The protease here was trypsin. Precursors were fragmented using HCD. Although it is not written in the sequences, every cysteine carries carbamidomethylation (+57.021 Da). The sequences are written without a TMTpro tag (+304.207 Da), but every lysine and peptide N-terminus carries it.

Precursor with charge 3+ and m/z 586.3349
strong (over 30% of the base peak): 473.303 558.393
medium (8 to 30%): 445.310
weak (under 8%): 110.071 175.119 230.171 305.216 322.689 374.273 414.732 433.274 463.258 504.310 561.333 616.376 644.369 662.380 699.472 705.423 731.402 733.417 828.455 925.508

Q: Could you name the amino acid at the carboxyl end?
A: That is arginine (R).

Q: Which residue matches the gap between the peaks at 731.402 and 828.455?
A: gap=97.053; residue=proline (P); residue mass=97.053

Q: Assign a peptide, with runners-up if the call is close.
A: QAGTAVPPDVQTLR
Confidence: very strong, 99%
Other possibilities: none in contention

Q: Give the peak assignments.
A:
- y8, 925.508
- intact tag, 305.216
- b5, 733.417
- y7, 828.455
- b4, 662.380
- b4-H2O, 644.369
- y5, 616.376
- y8(2+), 463.258
- b1, 433.274
- y6, 731.402
- y7(2+), 414.732
- b3, 561.333
- b2, 504.310
- y1, 175.119
- a5, 705.423

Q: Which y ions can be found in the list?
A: y1, y5, y6, y7 and y8.